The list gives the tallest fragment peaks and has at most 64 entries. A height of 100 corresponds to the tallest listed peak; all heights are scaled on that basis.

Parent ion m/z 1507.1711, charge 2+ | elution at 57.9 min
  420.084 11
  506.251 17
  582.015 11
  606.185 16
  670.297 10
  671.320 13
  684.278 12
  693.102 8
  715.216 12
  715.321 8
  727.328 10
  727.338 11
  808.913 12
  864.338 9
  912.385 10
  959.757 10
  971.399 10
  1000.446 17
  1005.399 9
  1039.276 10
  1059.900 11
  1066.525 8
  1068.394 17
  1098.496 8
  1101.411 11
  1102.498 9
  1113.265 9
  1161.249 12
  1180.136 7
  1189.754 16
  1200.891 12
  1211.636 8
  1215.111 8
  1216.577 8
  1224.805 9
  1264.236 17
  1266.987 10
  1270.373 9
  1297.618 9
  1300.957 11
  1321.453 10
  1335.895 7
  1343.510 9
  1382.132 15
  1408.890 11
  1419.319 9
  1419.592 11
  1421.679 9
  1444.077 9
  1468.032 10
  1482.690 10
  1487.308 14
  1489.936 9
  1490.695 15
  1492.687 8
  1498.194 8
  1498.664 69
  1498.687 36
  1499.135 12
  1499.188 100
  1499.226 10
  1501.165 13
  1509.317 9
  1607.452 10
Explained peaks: 912.385 (y8); 1098.496 (y10 +VS); 606.185 (b6); 1498.664 (precursor-NH3++)
Proposed sequence: DSCQGDSGGPVVCNGQLQGIVSWGYGCAQK
Estimated probability: 60%
Next best: nothing close

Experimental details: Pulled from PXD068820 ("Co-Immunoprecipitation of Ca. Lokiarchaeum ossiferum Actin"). The sample was sourced from Candidatus Lokiarchaeum ossiferum. Experimental condition: material: formaldehyde-crosslinked cell lysate; treatment: anti-Lokiactin antibody pull-down; extract: immunoprecipitation, on-bead digest. Enzyme used for proteolysis: trypsin. Spectra from timsTOF HT.